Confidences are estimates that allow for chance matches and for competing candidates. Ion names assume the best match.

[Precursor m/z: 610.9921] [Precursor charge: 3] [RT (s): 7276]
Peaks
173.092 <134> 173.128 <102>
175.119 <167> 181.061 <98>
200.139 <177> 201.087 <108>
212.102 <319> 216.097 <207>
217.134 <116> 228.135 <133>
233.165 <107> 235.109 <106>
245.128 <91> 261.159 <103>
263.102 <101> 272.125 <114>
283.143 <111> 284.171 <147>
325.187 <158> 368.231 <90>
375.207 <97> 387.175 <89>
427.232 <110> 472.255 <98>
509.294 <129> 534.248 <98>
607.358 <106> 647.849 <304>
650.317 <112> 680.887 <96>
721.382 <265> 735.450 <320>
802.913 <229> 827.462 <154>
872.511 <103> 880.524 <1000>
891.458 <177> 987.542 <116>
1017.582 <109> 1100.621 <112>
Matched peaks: 650.317 (y6), 891.458 (y9), 201.087 (b2), 200.139 (y2-H2O), 827.462 (y9-CH4SO), 173.092 (a2)
Matches:
1. AEQALNVTLGAIM[Oxidation]DAVAK, weak, 60%

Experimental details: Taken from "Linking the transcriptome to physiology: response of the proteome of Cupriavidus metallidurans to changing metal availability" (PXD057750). Derived from Cupriavidus metallidurans CH34. Sample details: medium: Tris-buffered mineral salt medium with sodium gluconate. The protease here was trypsin. These are HCD spectra acquired on Orbitrap Exploris 480.